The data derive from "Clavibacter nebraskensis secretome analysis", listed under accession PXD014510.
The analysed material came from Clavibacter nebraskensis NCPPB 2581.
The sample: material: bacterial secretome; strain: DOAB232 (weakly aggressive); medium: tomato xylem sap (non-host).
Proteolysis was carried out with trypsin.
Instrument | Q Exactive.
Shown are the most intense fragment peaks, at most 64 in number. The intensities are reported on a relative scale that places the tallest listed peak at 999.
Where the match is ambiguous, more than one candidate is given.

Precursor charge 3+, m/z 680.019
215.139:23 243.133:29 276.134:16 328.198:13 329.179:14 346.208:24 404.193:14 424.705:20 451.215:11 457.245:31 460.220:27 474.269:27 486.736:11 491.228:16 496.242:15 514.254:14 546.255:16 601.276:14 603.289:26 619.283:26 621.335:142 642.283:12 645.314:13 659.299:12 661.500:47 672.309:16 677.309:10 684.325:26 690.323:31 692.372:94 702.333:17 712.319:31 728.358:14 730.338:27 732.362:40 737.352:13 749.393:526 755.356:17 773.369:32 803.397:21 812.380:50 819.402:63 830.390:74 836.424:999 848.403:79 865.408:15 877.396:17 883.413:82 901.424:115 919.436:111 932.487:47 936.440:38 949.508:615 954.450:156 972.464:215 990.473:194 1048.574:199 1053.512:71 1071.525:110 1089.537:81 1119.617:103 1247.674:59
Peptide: LETTSSTAGAAVISGAFQQAK (99%)
Modified residues: none
Chemical formula: C87H144N24O32
Theoretical neutral mass: 2037.0378 Da
Explained intensity: 82%
Bonds covered: 12 of 20
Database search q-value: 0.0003
Source protein: Secreted 5'-nucleotidase (CMN_01095, A0AAI8ZHI1)
Position in protein: 58-78
Order not shown by the fragments: L1-E2, T3-A8, Q19-K21
Ion assignments: 215.139: a2, 243.133: b2, 276.134: internal FQ, 328.198: y3-H2O, 329.179: y3-NH3, 346.208: y3, 404.193: internal FQQ, 457.245: y4-NH3, 474.269: y4, 514.254: b5-H2O, 601.276: b6-H2O, 621.335: y5, 692.372: y6, 702.333: b7-H2O, 732.362: y7-NH3, 749.393: y7, 773.369: b8-H2O, 819.402: y8-NH3, 830.390: b9-H2O, 836.424: y8, 848.403: b9, 901.424: b10-H2O, 919.436: b10, 932.487: y9-NH3, 949.508: y9, 972.464: b11-H2O, 990.473: b11, 1048.574: y10, 1071.525: b12-H2O, 1089.537: b12, 1119.617: y11, 1247.674: y13